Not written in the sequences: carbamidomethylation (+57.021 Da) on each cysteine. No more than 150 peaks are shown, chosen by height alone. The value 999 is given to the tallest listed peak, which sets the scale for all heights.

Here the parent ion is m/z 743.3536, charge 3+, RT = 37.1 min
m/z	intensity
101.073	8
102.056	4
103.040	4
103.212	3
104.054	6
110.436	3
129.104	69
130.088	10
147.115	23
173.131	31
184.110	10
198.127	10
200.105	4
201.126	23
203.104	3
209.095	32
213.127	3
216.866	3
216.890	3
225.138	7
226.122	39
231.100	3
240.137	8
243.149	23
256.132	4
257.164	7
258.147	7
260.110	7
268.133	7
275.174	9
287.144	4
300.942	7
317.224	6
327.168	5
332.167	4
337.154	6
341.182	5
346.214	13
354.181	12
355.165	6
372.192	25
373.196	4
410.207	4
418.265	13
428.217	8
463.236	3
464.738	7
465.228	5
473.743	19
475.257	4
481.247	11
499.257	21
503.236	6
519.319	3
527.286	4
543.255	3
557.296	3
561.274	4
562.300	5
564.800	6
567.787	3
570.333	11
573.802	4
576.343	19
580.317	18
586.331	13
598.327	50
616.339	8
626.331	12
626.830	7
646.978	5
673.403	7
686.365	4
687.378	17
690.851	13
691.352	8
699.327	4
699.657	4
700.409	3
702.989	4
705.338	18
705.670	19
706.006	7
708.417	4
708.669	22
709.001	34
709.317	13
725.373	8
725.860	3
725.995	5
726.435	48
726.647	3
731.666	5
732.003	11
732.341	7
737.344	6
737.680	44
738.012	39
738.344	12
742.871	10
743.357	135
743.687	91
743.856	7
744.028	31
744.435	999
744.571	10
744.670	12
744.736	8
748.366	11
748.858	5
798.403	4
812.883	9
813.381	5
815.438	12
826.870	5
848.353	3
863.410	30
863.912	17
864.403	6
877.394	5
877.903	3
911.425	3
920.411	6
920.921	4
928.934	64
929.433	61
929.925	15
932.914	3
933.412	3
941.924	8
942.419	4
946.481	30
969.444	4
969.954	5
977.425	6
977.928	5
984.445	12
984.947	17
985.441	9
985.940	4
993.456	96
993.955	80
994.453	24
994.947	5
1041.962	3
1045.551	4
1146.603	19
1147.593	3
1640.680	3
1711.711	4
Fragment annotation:
mz,ion
147.115,y1 +K
275.174,y2 +Q
346.214,y3 +A
475.257,y4 +E
626.331,y10^2+
690.851,y11^2+ +E
748.366,y12^2+ +D
812.883,y13^2+ +E
863.410,y14^2+ +T
928.934,y15^2+ +M
993.456,y16^2+ +E
705.338,y17^3+ +K
243.149,b2 +NK
372.192,b3 +E
503.236,b4 +M
848.353,b7 +TED
826.870,b13^2+
877.394,b14^2+ +T
941.924,b15^2+ +E
129.104,y1-H2O
130.088,y1-NH3
257.164,y2-H2O
258.147,y2-NH3
561.274,y9-NH3^2+
920.411,y15-NH3^2+
984.445,y16-H2O^2+
984.947,y16-NH3^2+
225.138,b2-H2O
226.122,b2-NH3
354.181,b3-H2O
355.165,b3-NH3
932.914,b15-H2O^2+
737.344,parent-H2O^3+
737.680,parent-NH3^3+
743.357,parent^3+
200.105,internal AQ
203.104,internal TE-CO
231.100,internal TE
101.073,Q immonium
102.056,E immonium
104.054,M immonium
373.196,b3 iso1
626.830,y10^2+ iso1
691.352,y11^2+ iso1
705.670,y17^3+ iso1
706.006,y17^3+ iso2
738.012,parent-NH3^3+ iso1
738.344,parent-NH3^3+ iso2
743.687,parent^3+ iso1
813.381,y13^2+ iso1
863.912,y14^2+ iso1
877.903,b14^2+ iso1
920.921,y15-NH3^2+ iso1
929.433,y15^2+ iso1
933.412,b15-H2O^2+ iso1
942.419,b15^2+ iso1
985.441,y16-NH3^2+ iso1
985.940,y16-NH3^2+ iso2
993.955,y16^2+ iso1
994.453,y16^2+ iso2
994.947,y16^2+ iso3
First choice: NKEMTEDELRNYETEAQK
Confidence: 99%
Modifications: none | Precursor mass error: +14.7 ppm | Bonds covered: 13 of 17 | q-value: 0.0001 | Protein: Ribosome-recycling factor (frr, A0AAW9K1A7) | Protein positions: 145-162 | Species: Carnobacterium maltaromaticum | Precursor neutral mass: 2227.039 Da

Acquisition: Experimental condition: material: bacterial cells; medium: meat simulation medium; time: exponential growth phase. The protease used was trypsin. Fragmentation by HCD; spectra measured on Q Exactive HF-X.